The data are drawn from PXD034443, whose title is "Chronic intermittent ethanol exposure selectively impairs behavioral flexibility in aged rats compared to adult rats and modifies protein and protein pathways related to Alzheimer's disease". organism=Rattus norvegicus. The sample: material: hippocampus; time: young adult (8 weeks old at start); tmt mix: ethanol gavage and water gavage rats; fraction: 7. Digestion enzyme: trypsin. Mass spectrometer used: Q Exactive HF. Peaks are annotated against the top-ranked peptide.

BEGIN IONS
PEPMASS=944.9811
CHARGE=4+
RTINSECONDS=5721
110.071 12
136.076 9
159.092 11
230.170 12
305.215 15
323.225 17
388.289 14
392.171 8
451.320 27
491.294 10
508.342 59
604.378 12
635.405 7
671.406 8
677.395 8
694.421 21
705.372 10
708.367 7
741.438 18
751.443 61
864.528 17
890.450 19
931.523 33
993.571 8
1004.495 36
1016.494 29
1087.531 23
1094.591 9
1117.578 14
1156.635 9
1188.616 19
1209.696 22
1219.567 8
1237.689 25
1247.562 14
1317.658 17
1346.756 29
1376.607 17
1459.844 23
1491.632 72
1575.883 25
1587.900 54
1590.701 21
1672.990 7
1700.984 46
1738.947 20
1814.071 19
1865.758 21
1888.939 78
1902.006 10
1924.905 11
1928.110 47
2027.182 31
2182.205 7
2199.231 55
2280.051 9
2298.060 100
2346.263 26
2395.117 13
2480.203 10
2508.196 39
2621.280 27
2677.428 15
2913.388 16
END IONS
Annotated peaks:
110.071	imm H
136.076	imm Y
159.092	imm W
305.215	intact tag
451.320	y1
491.294	b1
508.342	y2
604.378	b2
677.395	y3-NH3
694.421	y3
708.367	internal C(cam)DK(tmtpro)
741.438	b3
751.443	y4
864.528	y5
993.571	y6
1016.494	b5
1087.531	b6
1156.635	y7
1219.567	a7
1247.562	b7
1376.607	b8
1491.632	b9
1590.701	b10
1865.758	b12
2027.182	y12
2280.051	b13-H2O
2298.060	b13
2395.117	b14
2480.203	a15
2508.196	b15
2621.280	b16
2913.388	b18
Possible sequences:
1) (tmtpro)-WLHC(cam)DAC(cam)EDVC(cam)DK(tmtpro)PLLYEIGWGK(tmtpro) - 0.99
PTMs: a TMTpro tag on the N-terminus, carbamidomethylation on C4, carbamidomethylation on C7, carbamidomethylation on C11, a TMTpro tag on K13 and a TMTpro tag on K23
Calculated monoisotopic mass: 3775.8982 Da
Intensity explained: 50%
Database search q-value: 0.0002
Neutral mass: 3775.895 Da